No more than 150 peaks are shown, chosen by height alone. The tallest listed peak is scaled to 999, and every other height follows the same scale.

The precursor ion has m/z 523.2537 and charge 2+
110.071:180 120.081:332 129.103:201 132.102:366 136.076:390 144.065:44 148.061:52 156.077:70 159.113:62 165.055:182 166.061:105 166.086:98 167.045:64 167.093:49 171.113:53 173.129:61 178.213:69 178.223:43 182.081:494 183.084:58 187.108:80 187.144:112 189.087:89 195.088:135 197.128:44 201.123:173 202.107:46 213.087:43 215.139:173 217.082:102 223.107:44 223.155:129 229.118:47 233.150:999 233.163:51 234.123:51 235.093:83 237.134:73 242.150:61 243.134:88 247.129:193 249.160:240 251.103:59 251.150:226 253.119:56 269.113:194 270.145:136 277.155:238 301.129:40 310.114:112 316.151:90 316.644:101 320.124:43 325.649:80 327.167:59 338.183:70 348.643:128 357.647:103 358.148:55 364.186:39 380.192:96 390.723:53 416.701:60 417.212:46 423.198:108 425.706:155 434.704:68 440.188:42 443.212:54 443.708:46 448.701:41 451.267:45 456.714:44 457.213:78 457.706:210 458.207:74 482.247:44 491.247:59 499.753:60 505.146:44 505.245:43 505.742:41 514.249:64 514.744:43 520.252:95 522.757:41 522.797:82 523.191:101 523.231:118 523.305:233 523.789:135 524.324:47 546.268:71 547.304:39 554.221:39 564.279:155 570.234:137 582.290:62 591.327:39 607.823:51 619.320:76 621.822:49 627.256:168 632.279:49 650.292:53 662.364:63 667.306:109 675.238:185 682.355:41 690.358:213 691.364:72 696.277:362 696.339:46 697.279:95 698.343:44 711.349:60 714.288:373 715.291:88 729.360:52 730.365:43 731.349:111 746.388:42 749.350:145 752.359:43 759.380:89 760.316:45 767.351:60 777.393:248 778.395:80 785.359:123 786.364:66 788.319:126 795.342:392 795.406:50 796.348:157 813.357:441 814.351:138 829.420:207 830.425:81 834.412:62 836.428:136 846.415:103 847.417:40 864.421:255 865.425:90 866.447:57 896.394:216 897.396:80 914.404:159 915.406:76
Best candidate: GHDLM[Oxidation]GSVTL
Chance of being right: 99%
Chemical formula: C43H72N12O16S
Precursor error: +1.8 ppm
Source protein: Nischarin (NISCH, Q9Y2I1)
Protein's organism: Homo sapiens
Observed mass: 1044.493 Da
Assignments: 110.07: immonium H | 132.10: y1 | 167.09: a2 | 195.09: b2 | 215.14: y2-H2O | 233.15: y2 | 310.11: b3 | 348.64: b7-H2O^2 | 357.65: b7^2 | 358.15: b7^2 13C | 423.20: b4 | 448.70: b9-H2O^2 | 457.71: b9^2 | 458.21: b9^2 13C | 514.25: parent-H2O^2 | 514.74: parent-NH3^2 | 570.23: b5 | 627.26: b6 | 650.29: b7-CH4SO | 696.28: b7-H2O | 697.28: b7-H2O 13C | 714.29: b7 | 715.29: b7 13C | 785.36: a8 | 786.36: a8 13C | 795.34: b8-H2O | 796.35: b8-H2O 13C | 813.36: b8 | 896.39: b9-H2O | 897.40: b9-H2O 13C | 914.40: b9 | 915.41: b9 13C

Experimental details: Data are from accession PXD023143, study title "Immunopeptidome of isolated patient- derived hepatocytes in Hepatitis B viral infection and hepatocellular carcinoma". Sample species: Homo sapiens. Sample conditions: extract: HLA-I bound peptides (immunoprecipitation). No protease digestion was performed before the peptides were measured. Mass spectrometer Orbitrap Fusion Lumos, fragmentation HCD.